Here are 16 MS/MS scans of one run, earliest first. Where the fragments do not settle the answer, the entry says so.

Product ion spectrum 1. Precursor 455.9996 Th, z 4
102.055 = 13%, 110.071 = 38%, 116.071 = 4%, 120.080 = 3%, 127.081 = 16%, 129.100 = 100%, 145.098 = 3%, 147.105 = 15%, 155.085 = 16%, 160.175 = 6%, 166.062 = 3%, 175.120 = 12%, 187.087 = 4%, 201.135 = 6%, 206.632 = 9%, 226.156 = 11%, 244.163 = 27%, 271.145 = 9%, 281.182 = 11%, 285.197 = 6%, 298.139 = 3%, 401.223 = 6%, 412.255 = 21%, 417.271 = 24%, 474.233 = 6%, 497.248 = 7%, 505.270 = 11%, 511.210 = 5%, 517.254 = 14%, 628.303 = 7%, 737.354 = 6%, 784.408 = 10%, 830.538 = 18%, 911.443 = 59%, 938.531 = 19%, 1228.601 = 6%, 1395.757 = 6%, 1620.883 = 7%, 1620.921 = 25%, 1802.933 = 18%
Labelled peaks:
244.163,y2
412.255,y4
206.632,y4++
938.531,y9
1395.757,y13
1620.883,y15
298.139,b3
226.156,y2-H2O
737.354,b7-H2O
102.055,a1
Proposed sequence: EAPKEEAKPAETKPAPK (high, 90%)
Mods: none; Molecular formula: C80H133N21O27; Explained intensity: 21%; Backbone bonds with an ion: 6 of 16; Precursor neutral mass: 1819.969 Da; Residues whose order the peaks leave open: E1-A2, E5-K8, P9-K13, P14-A15, P16-K17

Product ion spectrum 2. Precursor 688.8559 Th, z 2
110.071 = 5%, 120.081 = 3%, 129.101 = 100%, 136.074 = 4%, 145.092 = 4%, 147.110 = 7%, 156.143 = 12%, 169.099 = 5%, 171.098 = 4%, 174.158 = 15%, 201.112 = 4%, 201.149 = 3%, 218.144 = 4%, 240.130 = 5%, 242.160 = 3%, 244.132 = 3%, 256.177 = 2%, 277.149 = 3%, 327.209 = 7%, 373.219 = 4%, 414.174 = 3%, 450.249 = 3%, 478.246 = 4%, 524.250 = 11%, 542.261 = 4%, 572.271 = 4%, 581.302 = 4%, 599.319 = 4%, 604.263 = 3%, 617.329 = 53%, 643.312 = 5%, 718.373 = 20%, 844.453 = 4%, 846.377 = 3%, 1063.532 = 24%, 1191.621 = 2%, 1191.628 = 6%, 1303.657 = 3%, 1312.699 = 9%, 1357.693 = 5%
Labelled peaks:
147.110,y1
1063.532,y9
1191.628,y10
129.101,y1-H2O
136.074,Imm-Y
Proposed sequence: GQKPVDEYLEAK (low, 55%)
Precursor neutral mass: 1375.697 Da

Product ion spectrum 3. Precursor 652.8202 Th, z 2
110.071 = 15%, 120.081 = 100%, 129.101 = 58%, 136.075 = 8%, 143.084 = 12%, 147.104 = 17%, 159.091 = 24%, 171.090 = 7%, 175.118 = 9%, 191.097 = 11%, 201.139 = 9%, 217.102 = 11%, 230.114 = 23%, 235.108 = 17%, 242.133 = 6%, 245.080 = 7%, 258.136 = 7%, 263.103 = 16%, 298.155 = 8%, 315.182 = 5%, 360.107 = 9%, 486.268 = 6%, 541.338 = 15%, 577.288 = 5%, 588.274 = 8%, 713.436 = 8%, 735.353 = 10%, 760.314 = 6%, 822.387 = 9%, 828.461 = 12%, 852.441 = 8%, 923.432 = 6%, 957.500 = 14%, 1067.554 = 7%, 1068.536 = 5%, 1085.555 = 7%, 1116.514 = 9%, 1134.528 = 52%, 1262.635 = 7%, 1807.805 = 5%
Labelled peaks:
175.118,y1
541.338,y5
713.436,y7
828.461,y8
957.500,y9
1085.555,y10
1067.554,y10-H2O
1068.536,y10-NH3
Proposed sequence: SMQEDATPVGLR with an M+1 precursor (high, 90%)
Mods: none; Molecular formula: C53H90N16O20S; Explained intensity: 13%; Backbone bonds with an ion: 6 of 11; Precursor neutral mass: 1303.626 Da (M+1 peak); Residues whose order the peaks leave open: S1-M2, A6-T7, P8-L11

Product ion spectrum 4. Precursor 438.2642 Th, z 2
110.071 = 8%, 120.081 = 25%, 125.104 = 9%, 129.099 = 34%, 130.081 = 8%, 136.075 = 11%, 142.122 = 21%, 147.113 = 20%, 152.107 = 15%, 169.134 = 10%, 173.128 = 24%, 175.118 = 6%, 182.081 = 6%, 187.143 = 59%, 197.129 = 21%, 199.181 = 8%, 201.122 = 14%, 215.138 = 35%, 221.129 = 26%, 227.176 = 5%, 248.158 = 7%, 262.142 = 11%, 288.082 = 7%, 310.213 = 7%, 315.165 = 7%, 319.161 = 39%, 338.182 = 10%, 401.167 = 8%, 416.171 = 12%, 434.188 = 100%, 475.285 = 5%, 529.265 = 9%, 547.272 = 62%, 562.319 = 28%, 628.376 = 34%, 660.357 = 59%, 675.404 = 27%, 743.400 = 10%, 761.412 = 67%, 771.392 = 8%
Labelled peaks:
147.113,y1
248.158,y2
475.285,y4
562.319,y5
675.404,y6
201.122,b2
628.376,b6
173.128,a2
Proposed sequence: LSISNLTK (very high, 98%)
Mods: none; Molecular formula: C38H70N10O13; Explained intensity: 18%; Backbone bonds with an ion: 5 of 7; Precursor neutral mass: 874.514 Da; Residues whose order the peaks leave open: L1-S2, N5-L6

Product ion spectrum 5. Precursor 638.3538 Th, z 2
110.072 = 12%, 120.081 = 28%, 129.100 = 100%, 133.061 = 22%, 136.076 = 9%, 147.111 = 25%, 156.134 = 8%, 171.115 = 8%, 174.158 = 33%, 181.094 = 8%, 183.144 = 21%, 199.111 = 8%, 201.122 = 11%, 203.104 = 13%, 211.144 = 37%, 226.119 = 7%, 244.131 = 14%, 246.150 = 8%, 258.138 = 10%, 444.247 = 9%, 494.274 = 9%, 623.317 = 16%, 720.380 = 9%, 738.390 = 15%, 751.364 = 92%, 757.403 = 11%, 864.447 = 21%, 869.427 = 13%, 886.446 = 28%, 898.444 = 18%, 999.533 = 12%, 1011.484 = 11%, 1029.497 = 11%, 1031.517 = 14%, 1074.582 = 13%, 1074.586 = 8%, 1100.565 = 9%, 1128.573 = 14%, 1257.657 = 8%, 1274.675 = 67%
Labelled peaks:
147.111,y1
751.364,y6
864.447,y7
1074.582,y9
201.122,b2
1128.573,b10
129.100,y1-H2O
136.076,Imm-Y
Proposed sequence: VTPLIPQEYSK with an M+1 precursor (moderate, 65%)
Precursor neutral mass: 1274.693 Da (M+1 peak)

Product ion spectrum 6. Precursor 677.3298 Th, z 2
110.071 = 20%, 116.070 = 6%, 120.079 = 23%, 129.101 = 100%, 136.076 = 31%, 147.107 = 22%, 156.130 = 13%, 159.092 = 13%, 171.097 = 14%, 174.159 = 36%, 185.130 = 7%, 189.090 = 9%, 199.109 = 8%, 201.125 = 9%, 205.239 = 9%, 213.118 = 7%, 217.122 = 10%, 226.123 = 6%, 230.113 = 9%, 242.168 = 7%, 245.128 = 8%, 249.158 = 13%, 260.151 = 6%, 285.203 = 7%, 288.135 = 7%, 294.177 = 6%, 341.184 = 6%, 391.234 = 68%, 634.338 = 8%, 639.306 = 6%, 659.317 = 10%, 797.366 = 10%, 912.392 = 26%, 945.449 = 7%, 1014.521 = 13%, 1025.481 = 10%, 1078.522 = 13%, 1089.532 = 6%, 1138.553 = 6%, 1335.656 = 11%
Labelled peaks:
639.306,y5
797.366,y7
912.392,y8
1025.481,y9
1138.553,y10
1078.522,b10
129.101,y1-H2O
120.079,Imm-F
Proposed sequence: QSLLN(deam)SAFSEEK (high, 85%)
Mods: deamidation on N5; Molecular formula: C58H92N14O23; Explained intensity: 32%; Backbone bonds with an ion: 6 of 11; Precursor neutral mass: 1352.645 Da; Residues whose order the peaks leave open: Q1-S2, S6-A7, F8-E10, E11-K12

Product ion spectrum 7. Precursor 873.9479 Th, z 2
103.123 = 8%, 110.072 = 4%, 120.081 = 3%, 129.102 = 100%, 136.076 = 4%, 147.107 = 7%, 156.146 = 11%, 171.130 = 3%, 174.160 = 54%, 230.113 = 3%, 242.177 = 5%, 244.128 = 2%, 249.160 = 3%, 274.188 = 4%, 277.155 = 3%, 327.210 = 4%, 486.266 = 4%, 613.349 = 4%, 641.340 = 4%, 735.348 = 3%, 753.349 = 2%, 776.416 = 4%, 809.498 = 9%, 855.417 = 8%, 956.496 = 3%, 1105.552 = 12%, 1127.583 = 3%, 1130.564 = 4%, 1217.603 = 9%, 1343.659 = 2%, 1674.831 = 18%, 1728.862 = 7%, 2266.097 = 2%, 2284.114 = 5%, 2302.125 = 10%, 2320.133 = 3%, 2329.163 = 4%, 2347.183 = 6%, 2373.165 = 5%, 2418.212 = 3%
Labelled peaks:
1105.552,y9
277.155,b2
641.340,b5
1127.583,b9
1343.659,b11
129.102,y1-H2O
486.266,b4-H2O
249.160,a2
613.349,a5
110.072,Imm-H
120.081,Imm-F
136.076,Imm-Y
Proposed sequence: YLLNHPEIFSEQQK with an M+1 precursor (moderate, 75%)
Precursor neutral mass: 1745.881 Da (M+1 peak)

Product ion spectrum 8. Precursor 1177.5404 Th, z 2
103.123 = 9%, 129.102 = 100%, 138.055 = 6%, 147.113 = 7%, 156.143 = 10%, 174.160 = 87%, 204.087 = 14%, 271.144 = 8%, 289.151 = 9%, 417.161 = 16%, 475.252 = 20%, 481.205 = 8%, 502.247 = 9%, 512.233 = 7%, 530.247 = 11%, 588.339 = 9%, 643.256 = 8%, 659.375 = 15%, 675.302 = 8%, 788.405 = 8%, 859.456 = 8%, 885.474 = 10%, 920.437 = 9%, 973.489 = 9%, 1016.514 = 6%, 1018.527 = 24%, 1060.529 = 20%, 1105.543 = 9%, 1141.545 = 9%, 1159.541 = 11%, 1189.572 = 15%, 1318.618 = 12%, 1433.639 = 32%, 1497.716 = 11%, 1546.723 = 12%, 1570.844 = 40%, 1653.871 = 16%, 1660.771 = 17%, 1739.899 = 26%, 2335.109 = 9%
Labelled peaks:
147.113,y1
475.252,y4
588.339,y5
659.375,y6
859.456,y8
973.489,y9
1060.529,y10
1189.572,y11
1318.618,y12
1433.639,y13
1546.723,y14
1660.771,y15
417.161,b4
530.247,b5
920.437,b8
129.102,y1-H2O
512.233,b5-H2O
675.302,b6-H2O
Proposed sequence: TAEDLYNLDEESNAEAIEQAK with an M+1 precursor (very high, 99%)
Mods: none; Molecular formula: C98H153N25O42; Explained intensity: 48%; Backbone bonds with an ion: 14 of 20; Precursor neutral mass: 2353.066 Da (M+1 peak); Residues whose order the peaks leave open: T1-D4, A14-E15, E18-A20

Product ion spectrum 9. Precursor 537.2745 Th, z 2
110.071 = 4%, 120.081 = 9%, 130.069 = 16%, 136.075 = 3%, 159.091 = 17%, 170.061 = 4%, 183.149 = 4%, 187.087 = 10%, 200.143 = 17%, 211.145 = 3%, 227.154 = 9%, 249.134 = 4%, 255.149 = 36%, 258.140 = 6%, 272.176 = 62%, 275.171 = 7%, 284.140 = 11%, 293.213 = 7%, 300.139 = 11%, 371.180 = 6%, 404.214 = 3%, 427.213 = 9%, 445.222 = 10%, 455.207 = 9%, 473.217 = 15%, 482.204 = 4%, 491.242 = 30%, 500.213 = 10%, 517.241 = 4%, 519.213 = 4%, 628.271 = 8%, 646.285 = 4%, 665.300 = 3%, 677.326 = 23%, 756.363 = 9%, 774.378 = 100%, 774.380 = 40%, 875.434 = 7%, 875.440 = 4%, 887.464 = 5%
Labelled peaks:
275.171,y2
404.214,y3
491.242,y4
677.326,y5
774.378,y6
887.464,y7
756.363,y6-H2O
272.176,a2
183.149,int(LP-CO)
211.145,int(LP)
284.140,int(PW)
500.213,int(PWSE)
628.271,int(PWSEQ)
159.091,Imm-W
Proposed sequence: WLPWSEQK (very high, 99%)
Mods: none; Molecular formula: C52H72N12O13; Explained intensity: 54%; Backbone bonds with an ion: 6 of 7; Precursor neutral mass: 1072.534 Da; Residues whose order the peaks leave open: Q7-K8

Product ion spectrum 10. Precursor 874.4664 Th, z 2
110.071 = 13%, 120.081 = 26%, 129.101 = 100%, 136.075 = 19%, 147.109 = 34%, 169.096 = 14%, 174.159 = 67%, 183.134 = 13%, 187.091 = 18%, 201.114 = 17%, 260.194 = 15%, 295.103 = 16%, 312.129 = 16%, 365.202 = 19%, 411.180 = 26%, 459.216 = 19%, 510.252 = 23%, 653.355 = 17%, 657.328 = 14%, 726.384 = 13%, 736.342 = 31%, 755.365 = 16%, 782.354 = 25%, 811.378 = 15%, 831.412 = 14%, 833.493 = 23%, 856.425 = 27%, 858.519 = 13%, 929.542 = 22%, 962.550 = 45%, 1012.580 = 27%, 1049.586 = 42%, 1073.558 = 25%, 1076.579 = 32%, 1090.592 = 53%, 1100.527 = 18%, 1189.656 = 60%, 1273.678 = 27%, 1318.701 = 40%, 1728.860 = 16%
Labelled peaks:
260.194,y2
833.493,y8
962.550,y9
1090.592,y10
1189.656,y11
1318.701,y12
657.328,b7
1073.558,y10-NH3
312.129,b4-H2O
120.081,Imm-F
Proposed sequence: ANGSVEVQEANFAAVLK with an M+1 precursor (high, 90%)
Mods: none; Molecular formula: C76H123N21O26; Explained intensity: 30%; Backbone bonds with an ion: 6 of 16; Precursor neutral mass: 1746.918 Da (M+1 peak); Residues whose order the peaks leave open: A1-V5, A10-V15, L16-K17

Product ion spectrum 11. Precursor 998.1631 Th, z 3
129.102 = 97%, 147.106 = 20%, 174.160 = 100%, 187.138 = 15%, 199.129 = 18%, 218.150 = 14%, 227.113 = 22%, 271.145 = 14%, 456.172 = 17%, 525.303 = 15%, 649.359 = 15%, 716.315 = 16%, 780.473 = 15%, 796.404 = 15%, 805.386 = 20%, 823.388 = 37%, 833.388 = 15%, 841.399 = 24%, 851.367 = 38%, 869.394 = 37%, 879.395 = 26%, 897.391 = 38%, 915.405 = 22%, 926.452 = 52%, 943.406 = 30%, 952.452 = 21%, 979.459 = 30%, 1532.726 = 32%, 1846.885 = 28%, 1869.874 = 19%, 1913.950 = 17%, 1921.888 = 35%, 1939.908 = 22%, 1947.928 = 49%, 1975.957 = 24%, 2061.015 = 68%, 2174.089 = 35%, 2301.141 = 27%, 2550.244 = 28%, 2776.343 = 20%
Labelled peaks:
218.150,y2
1532.726,y14
1846.885,y18
1947.928,y19
2061.015,y20
2174.089,y21
2550.244,y24
2776.343,y26
129.102,y1-H2O
456.172,int(PEND)
Proposed sequence: LTPENDFIITSGGIGPTHDDITYESVAK with an M+2 precursor (high, 90%)
Mods: none; Molecular formula: C132H204N32O47; Explained intensity: 33%; Backbone bonds with an ion: 8 of 27; Precursor neutral mass: 2991.467 Da (M+2 peak); Residues whose order the peaks leave open: L1-T2, P3-E4, N5-F7, S11-I14, G15-V26, A27-K28

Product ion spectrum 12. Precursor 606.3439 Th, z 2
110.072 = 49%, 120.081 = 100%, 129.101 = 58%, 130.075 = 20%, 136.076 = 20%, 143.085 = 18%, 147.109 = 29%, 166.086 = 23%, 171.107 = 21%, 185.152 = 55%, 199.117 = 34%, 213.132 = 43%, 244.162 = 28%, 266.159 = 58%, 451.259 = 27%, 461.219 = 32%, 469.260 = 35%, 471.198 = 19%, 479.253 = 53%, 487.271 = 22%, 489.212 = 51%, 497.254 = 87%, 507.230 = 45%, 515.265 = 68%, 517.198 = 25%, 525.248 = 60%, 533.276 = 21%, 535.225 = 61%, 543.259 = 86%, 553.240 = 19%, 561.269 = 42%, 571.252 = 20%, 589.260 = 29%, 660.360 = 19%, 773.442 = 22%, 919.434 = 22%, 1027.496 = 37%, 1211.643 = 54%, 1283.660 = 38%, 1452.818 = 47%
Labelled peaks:
660.360,y6
773.442,y7
129.101,y1-H2O
Proposed sequence: LPDILN(deam)DAVLK (low, 55%)
Precursor neutral mass: 1210.673 Da

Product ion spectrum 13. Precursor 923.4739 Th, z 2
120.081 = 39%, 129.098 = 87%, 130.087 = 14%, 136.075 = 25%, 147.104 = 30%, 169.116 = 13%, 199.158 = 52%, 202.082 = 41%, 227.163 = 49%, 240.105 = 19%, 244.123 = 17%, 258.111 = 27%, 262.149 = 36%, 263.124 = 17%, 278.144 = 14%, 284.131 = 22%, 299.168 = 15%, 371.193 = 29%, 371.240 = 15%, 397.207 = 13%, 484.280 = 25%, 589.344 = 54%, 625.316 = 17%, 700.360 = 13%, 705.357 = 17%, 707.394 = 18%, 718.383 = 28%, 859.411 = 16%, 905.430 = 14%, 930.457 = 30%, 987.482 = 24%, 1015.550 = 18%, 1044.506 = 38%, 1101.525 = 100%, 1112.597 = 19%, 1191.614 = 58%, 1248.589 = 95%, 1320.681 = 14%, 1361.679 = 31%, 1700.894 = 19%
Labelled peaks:
589.344,y5
718.383,y6
930.457,y8
987.482,y9
1044.506,y10
1101.525,y11
1248.589,y12
1361.679,y13
484.280,b4
130.087,y1-NH3
371.193,int(LEQ)
120.081,Imm-F
Proposed sequence: LLEQLFGGGPDEPTLMK with an M+1 precursor (very high, 99%)
Mods: none; Molecular formula: C83H133N19O26S; Explained intensity: 41%; Backbone bonds with an ion: 8 of 16; Precursor neutral mass: 1844.933 Da (M+1 peak); Residues whose order the peaks leave open: L1-Q4, P10-D11, P13-K17

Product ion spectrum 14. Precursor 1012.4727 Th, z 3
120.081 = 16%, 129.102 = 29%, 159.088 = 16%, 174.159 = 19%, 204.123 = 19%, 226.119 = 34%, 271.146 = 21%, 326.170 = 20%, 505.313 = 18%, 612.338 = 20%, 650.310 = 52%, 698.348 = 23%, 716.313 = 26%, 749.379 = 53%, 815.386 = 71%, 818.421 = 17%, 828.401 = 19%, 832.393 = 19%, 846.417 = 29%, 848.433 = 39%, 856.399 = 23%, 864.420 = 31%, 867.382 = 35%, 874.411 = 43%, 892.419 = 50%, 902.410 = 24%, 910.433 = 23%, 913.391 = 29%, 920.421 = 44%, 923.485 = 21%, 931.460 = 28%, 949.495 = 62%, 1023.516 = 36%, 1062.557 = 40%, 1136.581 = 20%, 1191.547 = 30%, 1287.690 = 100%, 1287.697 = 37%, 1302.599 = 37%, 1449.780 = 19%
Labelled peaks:
832.393,y7
931.460,y8
1191.547,y10
716.313,b7
815.386,b8
1302.599,b12
129.102,y1-H2O
120.081,Imm-F
Proposed sequence: VYGAGHMVPFDQPENSLEMVNDWVNGK with an M+2 precursor (low, 55%)
Precursor neutral mass: 3034.396 Da (M+2 peak)

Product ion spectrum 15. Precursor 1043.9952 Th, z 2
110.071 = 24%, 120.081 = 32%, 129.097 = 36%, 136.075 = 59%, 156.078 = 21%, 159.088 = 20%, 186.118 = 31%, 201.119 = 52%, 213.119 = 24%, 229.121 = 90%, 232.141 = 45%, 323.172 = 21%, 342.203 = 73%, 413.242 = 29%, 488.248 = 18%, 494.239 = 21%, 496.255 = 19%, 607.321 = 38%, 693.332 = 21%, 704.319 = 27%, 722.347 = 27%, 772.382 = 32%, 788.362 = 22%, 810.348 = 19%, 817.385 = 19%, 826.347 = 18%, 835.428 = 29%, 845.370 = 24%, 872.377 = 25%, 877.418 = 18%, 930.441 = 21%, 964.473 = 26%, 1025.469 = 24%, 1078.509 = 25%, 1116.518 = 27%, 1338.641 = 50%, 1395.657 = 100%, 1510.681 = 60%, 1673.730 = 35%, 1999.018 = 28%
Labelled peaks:
232.141,y2
494.239,y4
607.321,y5
722.347,y6
835.428,y7
964.473,y8
1078.509,y9
1338.641,y11
1395.657,y12
1510.681,y13
1673.730,y14
229.121,b2
342.203,b3
413.242,b4
201.119,a2
120.081,Imm-F
136.075,Imm-Y
Proposed sequence: DLLAYDGPYNELDLFDGR with an M+1 precursor (very high, 99%)
Mods: none; Molecular formula: C94H136N22O32; Explained intensity: 59%; Backbone bonds with an ion: 13 of 17; Precursor neutral mass: 2085.976 Da (M+1 peak); Residues whose order the peaks leave open: D1-L2, P8-Y9, F15-D16, G17-R18

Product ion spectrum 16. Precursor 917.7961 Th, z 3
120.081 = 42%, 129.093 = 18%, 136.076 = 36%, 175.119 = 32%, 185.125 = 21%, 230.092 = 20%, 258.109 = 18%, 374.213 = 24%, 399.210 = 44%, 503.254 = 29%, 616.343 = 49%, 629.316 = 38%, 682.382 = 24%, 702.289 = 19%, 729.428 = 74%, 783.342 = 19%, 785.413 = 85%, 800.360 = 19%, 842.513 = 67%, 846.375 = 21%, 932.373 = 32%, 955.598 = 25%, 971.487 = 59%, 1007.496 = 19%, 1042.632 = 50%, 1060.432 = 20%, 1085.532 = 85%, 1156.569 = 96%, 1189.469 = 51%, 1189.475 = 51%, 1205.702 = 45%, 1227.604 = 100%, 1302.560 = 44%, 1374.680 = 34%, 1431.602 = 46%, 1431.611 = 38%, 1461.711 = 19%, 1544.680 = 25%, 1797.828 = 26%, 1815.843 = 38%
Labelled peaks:
175.119,y1
374.213,y3
503.254,y4
616.343,y5
729.428,y6
842.513,y7
955.598,y8
1042.632,y9
1205.702,y10
702.289,b6
932.373,b8
1060.432,b9
1189.475,b10
1302.560,b11
1431.602,b12
1544.680,b13
258.109,int(EQ)
120.081,Imm-F
136.076,Imm-Y
Proposed sequence: HFSSDQTEQELELYSLLIIEQAR with an M+2 precursor (very high, 99%)
Mods: none; Molecular formula: C121H189N31O42; Explained intensity: 45%; Backbone bonds with an ion: 15 of 22; Precursor neutral mass: 2750.366 Da (M+2 peak); Residues whose order the peaks leave open: H1-Q6, T7-E8, Q21-A22

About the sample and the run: Proteins were proteolysed with trypsin.